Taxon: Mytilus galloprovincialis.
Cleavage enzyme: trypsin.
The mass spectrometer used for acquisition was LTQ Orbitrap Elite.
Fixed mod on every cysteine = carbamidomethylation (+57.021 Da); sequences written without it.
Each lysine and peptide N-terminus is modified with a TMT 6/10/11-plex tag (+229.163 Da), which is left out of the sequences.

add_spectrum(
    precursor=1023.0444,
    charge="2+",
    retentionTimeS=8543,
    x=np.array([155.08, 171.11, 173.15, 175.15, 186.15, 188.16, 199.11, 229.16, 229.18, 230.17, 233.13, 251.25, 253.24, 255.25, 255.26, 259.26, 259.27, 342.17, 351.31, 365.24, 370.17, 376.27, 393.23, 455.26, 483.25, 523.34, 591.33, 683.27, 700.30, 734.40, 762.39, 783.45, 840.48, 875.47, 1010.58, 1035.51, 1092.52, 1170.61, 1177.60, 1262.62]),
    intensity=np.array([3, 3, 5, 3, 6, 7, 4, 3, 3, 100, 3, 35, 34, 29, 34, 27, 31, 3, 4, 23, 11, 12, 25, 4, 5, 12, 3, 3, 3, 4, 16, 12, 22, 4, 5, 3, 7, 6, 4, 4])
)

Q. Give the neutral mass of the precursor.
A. Neutral mass: 2044.074 Da; formula: (m/z − 1.00728) × 2.

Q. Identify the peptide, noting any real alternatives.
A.
1. YPTGNICGIGPYFK: 99%

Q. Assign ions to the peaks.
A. intact tag = 230.17; a1 = 365.24; int PTGN = 370.17; y1 = 376.27; b1 = 393.23; int PTGNI = 483.25; y2 = 523.34; b3 = 591.33; a5 = 734.40; b5 = 762.39; y4 = 783.45; y5 = 840.48; b6 = 875.47; y7 = 1010.58; b7 = 1035.51; b8 = 1092.52; y8 = 1170.61; b10 = 1262.62

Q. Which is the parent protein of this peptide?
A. NADH dehydrogenase [ubiquinone] 1 alpha subcomplex subunit 9, mitochondrial (MGAL_10B029615, A0A8B6DFM5), residues 294 to 307; the same sequence is also encoded elsewhere (other genes: 2).